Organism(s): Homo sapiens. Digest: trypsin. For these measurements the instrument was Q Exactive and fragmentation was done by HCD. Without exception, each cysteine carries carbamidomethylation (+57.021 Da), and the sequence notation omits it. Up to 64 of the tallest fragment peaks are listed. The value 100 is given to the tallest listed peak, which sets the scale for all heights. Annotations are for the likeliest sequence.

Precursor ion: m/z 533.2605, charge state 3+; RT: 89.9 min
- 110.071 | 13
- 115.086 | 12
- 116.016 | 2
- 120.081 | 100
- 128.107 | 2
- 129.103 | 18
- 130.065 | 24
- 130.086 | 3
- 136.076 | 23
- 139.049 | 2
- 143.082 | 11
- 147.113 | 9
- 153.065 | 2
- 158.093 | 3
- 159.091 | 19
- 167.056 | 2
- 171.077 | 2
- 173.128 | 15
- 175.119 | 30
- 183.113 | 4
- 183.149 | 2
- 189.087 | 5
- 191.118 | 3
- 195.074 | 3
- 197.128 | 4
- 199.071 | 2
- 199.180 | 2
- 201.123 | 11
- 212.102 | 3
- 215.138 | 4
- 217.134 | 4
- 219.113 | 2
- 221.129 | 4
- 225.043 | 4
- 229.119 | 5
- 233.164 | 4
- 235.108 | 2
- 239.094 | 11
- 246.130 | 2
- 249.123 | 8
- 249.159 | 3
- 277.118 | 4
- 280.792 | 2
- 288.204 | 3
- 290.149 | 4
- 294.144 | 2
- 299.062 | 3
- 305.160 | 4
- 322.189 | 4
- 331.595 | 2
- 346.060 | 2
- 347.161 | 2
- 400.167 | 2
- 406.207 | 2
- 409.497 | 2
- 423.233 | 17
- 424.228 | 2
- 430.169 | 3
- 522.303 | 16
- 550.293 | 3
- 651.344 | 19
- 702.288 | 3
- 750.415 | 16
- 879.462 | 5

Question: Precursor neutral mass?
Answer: A neutral mass of 1596.760 Da follows from (m/z − 1.00728) × 3.

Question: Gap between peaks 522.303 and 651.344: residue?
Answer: The two peaks differ by 129.041; this matches glutamate (E), residue mass 129.043.

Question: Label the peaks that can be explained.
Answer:
175.119: y1
322.189: y2
423.233: y3
522.303: y4
651.344: y5
750.415: y6
879.462: y7
143.082: b2
290.149: b3
158.093: y1-NH3
305.160: y2-NH3
406.207: y3-NH3
702.288: b6-NH3
115.086: a2
173.128: internal-VT-CO
183.113: internal-VT-H2O
191.118: internal-AF-CO
201.123: internal-VT
219.113: internal-AF
221.129: internal-TF-CO
229.119: internal-EV
249.123: internal-TF
277.118: internal-FE
430.169: internal-ENW
120.081: imm. F
159.091: imm. W

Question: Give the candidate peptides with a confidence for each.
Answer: AAFENWEVEVTFR [very strong, 99%]

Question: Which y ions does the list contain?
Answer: y1, y2, y3, y4, y5, y6 and y7.

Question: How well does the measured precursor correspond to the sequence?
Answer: m/z (calc) = 533.2597; error = +1.5 ppm.